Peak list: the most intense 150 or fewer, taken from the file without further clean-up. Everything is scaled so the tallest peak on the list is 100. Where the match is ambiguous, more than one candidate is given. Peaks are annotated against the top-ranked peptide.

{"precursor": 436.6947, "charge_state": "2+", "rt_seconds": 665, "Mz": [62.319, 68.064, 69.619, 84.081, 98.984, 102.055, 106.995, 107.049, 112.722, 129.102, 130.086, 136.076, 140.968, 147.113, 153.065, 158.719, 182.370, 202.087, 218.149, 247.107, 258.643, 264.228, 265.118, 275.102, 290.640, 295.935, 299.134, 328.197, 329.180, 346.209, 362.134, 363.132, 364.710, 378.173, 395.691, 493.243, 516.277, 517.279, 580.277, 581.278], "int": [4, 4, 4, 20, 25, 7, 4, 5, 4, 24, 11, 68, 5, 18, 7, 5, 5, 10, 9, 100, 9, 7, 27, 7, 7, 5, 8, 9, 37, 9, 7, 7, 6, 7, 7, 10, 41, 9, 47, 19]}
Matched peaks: 84.081 immonium K-NH3, 102.055 a1, 129.102 y1-H2O, 130.086 y1-NH3, 136.076 immonium Y, 147.113 y1, 218.149 y2, 258.643 y5-CH4SO 2+, 265.118 a2, 275.102 b2-H2O, 290.640 y5 2+, 328.197 y3-H2O, 329.180 y3-NH3, 346.209 y3, 362.134 b3-H2O, 363.132 SM(ox)Q internal, 493.243 y4, 516.277 y5-CH4SO, 517.279 y5-CH4SO isotope, 580.277 y5, 581.278 y5 isotope
Candidate: EYSM(ox)QAK (very high)
Molecular formula: C36H57N9O14S
Precursor mass error: +0.3 ppm
Bond coverage: 5 of 6
Neutral mass: 871.375 Da
Order not fixed by the main ion series: E1-Y2

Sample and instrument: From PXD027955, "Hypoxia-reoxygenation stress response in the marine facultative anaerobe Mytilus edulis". The analysed material came from Mytilus edulis. Sample conditions: material: digestive gland mitochondria; extract: phosphoprotein enrichment; treatment: normoxic control. Digest: trypsin. Source instrument: Q Exactive.